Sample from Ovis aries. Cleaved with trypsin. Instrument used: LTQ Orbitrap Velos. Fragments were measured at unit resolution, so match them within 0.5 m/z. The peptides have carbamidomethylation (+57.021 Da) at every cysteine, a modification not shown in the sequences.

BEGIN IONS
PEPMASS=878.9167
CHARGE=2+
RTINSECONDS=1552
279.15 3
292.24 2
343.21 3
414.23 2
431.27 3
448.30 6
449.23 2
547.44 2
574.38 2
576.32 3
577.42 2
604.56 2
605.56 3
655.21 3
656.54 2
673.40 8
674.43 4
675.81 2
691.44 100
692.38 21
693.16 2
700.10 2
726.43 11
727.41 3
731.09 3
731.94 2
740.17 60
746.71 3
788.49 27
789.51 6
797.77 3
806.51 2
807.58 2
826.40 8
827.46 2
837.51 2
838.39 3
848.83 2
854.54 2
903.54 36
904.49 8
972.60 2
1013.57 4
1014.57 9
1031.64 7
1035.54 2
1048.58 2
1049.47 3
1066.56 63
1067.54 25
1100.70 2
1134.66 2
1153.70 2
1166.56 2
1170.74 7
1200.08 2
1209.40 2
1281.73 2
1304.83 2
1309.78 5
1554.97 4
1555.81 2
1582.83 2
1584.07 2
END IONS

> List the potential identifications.
YDYQRQPDSGVSSVR (confident, 99%)

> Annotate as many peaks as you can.
b2 279.15
y3-18 343.21
a3 414.23
y4-17 431.27
y4 448.30
y5 547.44
y6 604.56
y7-18 673.40
y7 691.44
y7 M+1 692.38
b5 726.43
b5 M+1 727.41
y13-18(2+) 731.09
y13(2+) 740.17
y8-18 or y14-18(2+) 788.49
y8 806.51
y8 M+1 807.58
a6 826.40
b6-17 837.51
b6 854.54
y9 903.54
y9 M+1 904.49
y10-18 1013.57
y10-17 1014.57
y10 1031.64
b8-18 1048.58
b8-17 1049.47
b8 1066.56
b8 M+1 1067.54
b9 1153.70
y11-17 1170.74
b11 1309.78
b14 1582.83

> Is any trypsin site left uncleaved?
Missed sites: 1, after R5.

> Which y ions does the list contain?
y4, y5, y6, y7, y8, y9, y10 and y13.

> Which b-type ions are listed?
b2, b5, b6, b8, b9, b11 and b14.

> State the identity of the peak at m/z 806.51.
m/z 806.51 is due to y8, that is, the last 8 residues (DSGVSSVR), charge 1+.